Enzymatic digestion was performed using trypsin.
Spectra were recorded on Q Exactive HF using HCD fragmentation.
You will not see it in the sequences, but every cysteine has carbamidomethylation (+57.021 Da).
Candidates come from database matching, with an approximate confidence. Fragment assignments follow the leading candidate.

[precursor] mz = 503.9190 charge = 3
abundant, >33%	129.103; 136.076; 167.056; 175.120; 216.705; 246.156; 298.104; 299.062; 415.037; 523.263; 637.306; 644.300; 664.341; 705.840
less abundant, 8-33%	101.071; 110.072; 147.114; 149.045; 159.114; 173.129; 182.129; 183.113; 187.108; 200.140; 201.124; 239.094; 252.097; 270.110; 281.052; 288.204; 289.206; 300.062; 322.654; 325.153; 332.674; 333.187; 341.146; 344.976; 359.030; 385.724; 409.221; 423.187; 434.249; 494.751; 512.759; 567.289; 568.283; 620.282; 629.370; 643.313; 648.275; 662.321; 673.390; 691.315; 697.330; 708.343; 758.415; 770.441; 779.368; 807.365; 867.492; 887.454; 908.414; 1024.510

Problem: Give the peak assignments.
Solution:
y1: 175.12
y5: 629.37
y6: 758.42
y7: 887.45
y8: 1024.51
y8(2+): 512.76
y11(2+): 662.32
y12(2+): 705.84
b2: 187.11
y9-NH3(2+): 568.28
y12-NH3(2+): 697.33
b4-NH3: 341.15
a2: 159.11
immonium Q: 101.07
immonium H: 110.07

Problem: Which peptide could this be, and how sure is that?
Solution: VSGNQHEELQNVR - confident
Probable co-eluting peptide: QVDPAYTGR (2+), giving y3 333.19, y5 567.29, y6 664.34, y7 779.37